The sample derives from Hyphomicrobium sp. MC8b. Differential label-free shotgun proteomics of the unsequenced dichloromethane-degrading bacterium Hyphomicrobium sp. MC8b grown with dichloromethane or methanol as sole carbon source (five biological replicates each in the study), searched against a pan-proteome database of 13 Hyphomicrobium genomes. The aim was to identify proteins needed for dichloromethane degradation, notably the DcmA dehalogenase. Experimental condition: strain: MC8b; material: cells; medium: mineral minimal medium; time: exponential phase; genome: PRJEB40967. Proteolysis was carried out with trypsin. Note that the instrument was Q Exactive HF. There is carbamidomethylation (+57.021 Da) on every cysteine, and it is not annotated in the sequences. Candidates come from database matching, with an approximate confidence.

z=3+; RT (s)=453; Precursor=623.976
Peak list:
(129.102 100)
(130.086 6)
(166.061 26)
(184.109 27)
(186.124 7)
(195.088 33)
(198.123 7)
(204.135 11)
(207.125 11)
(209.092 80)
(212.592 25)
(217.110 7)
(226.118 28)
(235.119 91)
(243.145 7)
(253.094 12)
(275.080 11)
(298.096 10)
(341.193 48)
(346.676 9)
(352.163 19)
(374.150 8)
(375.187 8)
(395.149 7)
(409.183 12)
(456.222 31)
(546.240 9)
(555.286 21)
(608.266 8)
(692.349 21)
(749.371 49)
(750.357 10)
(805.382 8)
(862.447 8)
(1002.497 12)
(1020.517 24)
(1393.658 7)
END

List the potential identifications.
NKPHCNVGTIGHVDHGK
Probability: 0.99

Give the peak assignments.
204.135 y2; 341.193 y3; 456.222 y4; 555.286 y5; 692.349 y6; 346.676 y6++; 749.371 y7; 375.187 y7++; 862.447 y8; 1020.517 y10; 1393.658 y13; 243.145 b2; 129.102 y1-H2O; 130.086 y1-NH3; 186.124 y2-H2O; 1002.497 y10-H2O; 805.382 y15-H2O++; 226.118 b2-NH3; 352.163 HVD internal; 374.150 CNV internal; 395.149 PHC internal; 409.183 GHVD internal

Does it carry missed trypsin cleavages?
Zero missed sites.

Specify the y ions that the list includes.
y2, y3, y4, y5, y6, y7, y8, y10 and y13.

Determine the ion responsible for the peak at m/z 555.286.
The peak at m/z 555.286 is y5: the last 5 residues (VDHGK), charge 1+.

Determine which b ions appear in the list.
b2.